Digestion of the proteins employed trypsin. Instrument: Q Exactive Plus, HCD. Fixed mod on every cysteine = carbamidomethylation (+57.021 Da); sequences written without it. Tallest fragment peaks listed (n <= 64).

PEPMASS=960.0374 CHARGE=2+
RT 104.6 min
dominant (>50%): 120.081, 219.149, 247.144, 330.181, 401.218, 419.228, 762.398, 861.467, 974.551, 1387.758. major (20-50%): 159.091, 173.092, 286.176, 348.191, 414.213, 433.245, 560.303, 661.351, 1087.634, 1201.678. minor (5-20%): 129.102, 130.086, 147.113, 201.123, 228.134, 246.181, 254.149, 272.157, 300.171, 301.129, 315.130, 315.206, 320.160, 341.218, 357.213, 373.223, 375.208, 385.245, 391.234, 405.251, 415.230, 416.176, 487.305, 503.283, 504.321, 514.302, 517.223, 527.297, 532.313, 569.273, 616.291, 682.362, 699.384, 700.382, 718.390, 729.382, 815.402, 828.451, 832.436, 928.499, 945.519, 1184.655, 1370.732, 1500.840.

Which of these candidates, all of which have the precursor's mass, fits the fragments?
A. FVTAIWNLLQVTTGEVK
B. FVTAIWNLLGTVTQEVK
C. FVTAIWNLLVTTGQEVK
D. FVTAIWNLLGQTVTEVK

FVTAIWNLLVTTGQEVK, labeled C. Ion types: b and y; matched: 15 for A, 16 for B, 19 for C and 15 for D.

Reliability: secure, 99%
Peaks accounted for: y1 = 147.113, y2 = 246.181, y4 = 503.283, y5 = 560.303, y6 = 661.351, y7 = 762.398, y8 = 861.467, y9 = 974.551, y10 = 1087.634, y11 = 1201.678, y12 = 1387.758, y13 = 1500.840, b2 = 247.144, b3 = 348.191, b4 = 419.228, b5 = 532.313, b6 = 718.390, b7 = 832.436, b8 = 945.519, y1-18 = 129.102, y1-17 = 130.086, y3-18 = 357.213, y11-17 = 1184.655, y12-17 = 1370.732, y15-17^2 = 828.451, b3-18 = 330.181, b4-18 = 401.218, b5-18 = 514.302, b6-18 = 700.382, b7-17 = 815.402, b8-17 = 928.499, a2 = 219.149, a4 = 391.234, a5 = 504.321, int(TA) = 173.092, int(VT) = 201.123, int(NL) = 228.134, int(TAI) = 286.176, int(IW) = 300.171, int(WN) = 301.129, int(GQE) = 315.130, int(NLL) = 341.218, int(VTAI) = 385.245, int(IWN) = 414.213, int(TGQE) = 416.176, int(IWNL) = 527.297, immonium F = 120.081, immonium W = 159.091